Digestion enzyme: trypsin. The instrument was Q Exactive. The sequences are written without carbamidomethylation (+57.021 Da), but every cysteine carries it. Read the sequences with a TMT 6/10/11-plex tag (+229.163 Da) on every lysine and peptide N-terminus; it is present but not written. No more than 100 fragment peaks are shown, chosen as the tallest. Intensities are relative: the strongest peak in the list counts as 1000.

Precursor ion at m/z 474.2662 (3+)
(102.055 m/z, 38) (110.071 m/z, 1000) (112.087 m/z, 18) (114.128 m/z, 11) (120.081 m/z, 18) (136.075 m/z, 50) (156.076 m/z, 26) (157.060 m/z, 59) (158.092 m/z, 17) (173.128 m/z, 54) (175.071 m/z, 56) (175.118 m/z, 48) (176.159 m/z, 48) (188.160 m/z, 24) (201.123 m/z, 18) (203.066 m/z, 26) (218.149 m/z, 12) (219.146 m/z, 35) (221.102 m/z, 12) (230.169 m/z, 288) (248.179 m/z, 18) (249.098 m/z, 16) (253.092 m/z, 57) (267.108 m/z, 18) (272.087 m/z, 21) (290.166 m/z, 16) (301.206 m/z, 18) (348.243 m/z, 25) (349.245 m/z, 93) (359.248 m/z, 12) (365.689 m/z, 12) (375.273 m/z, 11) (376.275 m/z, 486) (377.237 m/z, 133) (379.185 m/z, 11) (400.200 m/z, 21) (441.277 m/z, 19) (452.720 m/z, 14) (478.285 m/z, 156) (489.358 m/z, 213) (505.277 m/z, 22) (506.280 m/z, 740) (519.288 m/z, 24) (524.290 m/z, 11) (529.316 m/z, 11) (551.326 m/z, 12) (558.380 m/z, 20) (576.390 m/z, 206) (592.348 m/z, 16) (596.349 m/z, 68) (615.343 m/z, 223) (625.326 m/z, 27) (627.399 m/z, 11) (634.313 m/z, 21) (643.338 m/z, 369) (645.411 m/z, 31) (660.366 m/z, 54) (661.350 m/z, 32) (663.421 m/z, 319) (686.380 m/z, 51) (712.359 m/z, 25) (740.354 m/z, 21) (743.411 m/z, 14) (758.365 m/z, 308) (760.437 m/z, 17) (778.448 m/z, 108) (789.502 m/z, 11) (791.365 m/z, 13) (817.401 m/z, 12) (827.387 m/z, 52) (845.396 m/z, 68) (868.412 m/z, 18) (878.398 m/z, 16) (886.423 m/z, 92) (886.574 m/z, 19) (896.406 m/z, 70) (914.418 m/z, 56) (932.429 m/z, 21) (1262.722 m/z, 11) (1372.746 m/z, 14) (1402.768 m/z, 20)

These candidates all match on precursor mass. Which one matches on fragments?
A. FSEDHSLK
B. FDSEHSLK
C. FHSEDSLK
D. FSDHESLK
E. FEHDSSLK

The answer is E.

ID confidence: 0.99
Interpreted peaks: 376.275 = y1, 489.358 = y2, 576.390 = y3, 663.421 = y4, 778.448 = y5, 377.237 = b1, 506.280 = b2, 643.338 = b3, 758.365 = b4, 845.396 = b5, 932.429 = b6, 359.248 = y1-NH3, 558.380 = y3-H2O, 645.411 = y4-H2O, 760.437 = y5-H2O, 625.326 = b3-H2O, 740.354 = b4-H2O, 827.387 = b5-H2O, 914.418 = b6-H2O, 349.245 = a1, 478.285 = a2, 615.343 = a3, 817.401 = a5, 157.060 = int. SS-H2O, 173.128 = int. SL-CO, 175.071 = int. SS, 201.123 = int. SL, 203.066 = int. DS, 249.098 = int. EH-H2O, 253.092 = int. HD, 267.108 = int. EH, 102.055 = imm(E), 110.071 = imm(H), 120.081 = imm(F), 230.169 = whole tag